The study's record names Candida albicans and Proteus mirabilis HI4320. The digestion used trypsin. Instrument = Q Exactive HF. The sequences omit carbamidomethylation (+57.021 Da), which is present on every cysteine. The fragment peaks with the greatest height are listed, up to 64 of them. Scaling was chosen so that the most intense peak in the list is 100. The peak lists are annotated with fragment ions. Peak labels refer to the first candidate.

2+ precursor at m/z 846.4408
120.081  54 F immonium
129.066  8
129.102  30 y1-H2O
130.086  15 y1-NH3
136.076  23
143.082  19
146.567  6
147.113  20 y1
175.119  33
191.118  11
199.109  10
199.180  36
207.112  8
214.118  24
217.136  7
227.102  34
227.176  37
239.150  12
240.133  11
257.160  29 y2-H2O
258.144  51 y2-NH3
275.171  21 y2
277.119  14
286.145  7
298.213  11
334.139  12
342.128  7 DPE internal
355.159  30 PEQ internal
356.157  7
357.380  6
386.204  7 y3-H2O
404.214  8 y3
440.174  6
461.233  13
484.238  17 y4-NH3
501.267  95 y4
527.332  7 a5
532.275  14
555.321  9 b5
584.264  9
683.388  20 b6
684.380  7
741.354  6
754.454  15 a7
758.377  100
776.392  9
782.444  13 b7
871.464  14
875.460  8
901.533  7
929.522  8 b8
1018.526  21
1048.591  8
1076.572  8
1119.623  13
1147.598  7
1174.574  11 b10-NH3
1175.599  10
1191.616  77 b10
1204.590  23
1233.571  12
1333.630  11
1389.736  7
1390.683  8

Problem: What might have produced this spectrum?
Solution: REGIVQVFFDPEQK (confidence 99%)

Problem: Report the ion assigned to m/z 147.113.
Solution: Assignment for m/z 147.113: y1, i.e. the last residue (K), charge 1+.